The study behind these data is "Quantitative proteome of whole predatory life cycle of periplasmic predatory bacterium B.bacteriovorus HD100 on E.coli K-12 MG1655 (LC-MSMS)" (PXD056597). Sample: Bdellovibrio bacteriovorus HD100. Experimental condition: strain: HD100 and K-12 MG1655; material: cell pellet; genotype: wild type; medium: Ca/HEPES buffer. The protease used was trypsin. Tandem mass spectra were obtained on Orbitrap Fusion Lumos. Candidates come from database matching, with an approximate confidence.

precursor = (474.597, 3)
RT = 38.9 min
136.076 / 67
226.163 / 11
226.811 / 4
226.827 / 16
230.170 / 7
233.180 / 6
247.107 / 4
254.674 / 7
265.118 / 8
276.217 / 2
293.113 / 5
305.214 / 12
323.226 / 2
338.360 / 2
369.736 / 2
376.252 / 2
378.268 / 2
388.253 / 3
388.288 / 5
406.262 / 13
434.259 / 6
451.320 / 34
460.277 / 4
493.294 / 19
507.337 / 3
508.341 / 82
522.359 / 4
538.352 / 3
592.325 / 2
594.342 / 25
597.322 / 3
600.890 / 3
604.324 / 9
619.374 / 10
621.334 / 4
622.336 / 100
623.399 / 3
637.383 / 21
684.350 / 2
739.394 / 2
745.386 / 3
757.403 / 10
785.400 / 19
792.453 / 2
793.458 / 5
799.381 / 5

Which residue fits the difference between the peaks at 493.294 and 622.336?
The distance between the peaks is 129.042, which fits the residue mass of glutamate (E), 129.043.

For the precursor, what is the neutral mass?
Applying (m/z − 1.00728) × 3 yields 1420.769 Da.

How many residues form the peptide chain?
It contains 7 residues.

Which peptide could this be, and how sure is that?
(+304.21)-TSEYEGK(+304.21)
Confidence: 0.98

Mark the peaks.
136.076: Imm-Y | 226.163: y1^2+ | 254.674: y2^2+ | 265.118: internal EY-28 | 293.113: internal EY | 305.214: intact tag | 378.268: a1 | 406.262: b1 | 451.320: y1 | 493.294: b2 | 508.341: y2 | 594.342: a3 | 604.324: b3-18 | 619.374: y3-18 | 622.336: b3 | 637.383: y3 | 757.403: a4 | 785.400: b4

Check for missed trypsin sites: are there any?
It has none.